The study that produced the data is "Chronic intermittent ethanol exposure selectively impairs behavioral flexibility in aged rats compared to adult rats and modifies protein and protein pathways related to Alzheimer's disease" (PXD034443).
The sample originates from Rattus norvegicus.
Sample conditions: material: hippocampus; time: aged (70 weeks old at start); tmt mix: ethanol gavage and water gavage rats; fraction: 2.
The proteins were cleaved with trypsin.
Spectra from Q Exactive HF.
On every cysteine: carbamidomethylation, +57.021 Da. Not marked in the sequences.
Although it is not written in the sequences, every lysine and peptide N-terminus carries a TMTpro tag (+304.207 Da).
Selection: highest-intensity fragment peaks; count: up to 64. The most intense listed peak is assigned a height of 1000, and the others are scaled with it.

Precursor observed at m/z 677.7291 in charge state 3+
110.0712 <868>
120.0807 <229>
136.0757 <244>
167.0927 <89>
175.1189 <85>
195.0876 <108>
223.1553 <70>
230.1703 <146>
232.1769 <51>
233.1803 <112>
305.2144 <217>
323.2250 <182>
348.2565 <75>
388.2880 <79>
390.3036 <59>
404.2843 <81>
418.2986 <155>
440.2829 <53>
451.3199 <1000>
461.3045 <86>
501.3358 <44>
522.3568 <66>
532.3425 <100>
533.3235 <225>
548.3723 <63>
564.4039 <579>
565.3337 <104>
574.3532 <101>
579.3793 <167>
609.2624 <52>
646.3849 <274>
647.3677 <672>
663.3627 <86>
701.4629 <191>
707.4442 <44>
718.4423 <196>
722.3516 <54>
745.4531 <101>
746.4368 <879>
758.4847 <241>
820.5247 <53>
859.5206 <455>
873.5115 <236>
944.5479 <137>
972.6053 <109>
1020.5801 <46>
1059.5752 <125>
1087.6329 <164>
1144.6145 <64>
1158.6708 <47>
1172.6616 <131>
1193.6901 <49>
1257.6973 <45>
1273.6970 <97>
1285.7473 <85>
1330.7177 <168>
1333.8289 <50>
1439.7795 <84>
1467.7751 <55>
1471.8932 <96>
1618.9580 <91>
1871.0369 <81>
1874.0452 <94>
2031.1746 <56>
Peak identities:
m/z 110.0712: imm. H
m/z 167.0927: int(GH-CO)
m/z 195.0876: int(GH)
m/z 305.2144: intact tag
m/z 390.3036: a(1)
m/z 418.2986: b(1)
m/z 451.3199: y(1)
m/z 533.3235: b(2)
m/z 564.4039: y(2)
m/z 647.3677: b(3)
m/z 701.4629: y(3)
m/z 718.4423: a(4)
m/z 746.4368: b(4)
m/z 758.4847: y(4)
m/z 859.5206: b(5)
m/z 873.5115: y(5)
m/z 944.5479: y(6)
m/z 972.6053: b(6)
m/z 1059.5752: y(7)
m/z 1087.6329: b(7)
m/z 1158.6708: b(8)
m/z 1172.6616: y(8)
m/z 1273.6970: b(9)
m/z 1285.7473: y(9)
m/z 1330.7177: b(10)
m/z 1439.7795: a(11)
m/z 1467.7751: b(11)
m/z 2031.1746: p
Best candidate: LDNVLLDADGHIK
Conf.: almost certain
Close rivals: n/a
Modified residues: only the fixed ones
Error: -0.1 ppm
Intensity explained: 68%
Bond coverage: 12 of 12
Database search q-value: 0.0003
Protein match: Protein kinase C zeta type (Prkcz, P09217)
Position in protein: 379-391
Neutral mass: 2030.165 Da
Order not shown by the fragments: none